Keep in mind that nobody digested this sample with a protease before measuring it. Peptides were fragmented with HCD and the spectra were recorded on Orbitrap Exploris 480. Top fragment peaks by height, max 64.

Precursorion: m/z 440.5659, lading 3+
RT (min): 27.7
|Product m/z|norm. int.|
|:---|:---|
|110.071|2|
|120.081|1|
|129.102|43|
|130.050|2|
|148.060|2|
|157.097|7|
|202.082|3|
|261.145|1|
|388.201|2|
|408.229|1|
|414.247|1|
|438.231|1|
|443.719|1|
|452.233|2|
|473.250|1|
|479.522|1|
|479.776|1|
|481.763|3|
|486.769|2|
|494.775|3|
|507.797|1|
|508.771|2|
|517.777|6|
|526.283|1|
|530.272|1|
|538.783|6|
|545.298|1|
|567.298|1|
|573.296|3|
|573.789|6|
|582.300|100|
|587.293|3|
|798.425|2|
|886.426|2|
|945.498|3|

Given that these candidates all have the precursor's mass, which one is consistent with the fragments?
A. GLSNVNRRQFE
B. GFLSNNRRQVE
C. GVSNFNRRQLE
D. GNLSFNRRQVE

C.

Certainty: 0.99
Matched peaks: 582.300 y9++ | 129.102 a2 | 157.097 b2 | 538.783 y8++ | 573.789 y9-NH3++ | 202.082 int(SN) | 573.296 y9-H2O++ | 481.763 y7++ | 945.498 y7-NH3 | 798.425 y6-NH3 | 130.050 y1-H2O | 148.060 y1 | 388.201 b7++ | 120.081 imm F | 545.298 y4 | 530.272 b9++ | 261.145 y2 | 473.250 y7-NH3++ | 408.229 y6++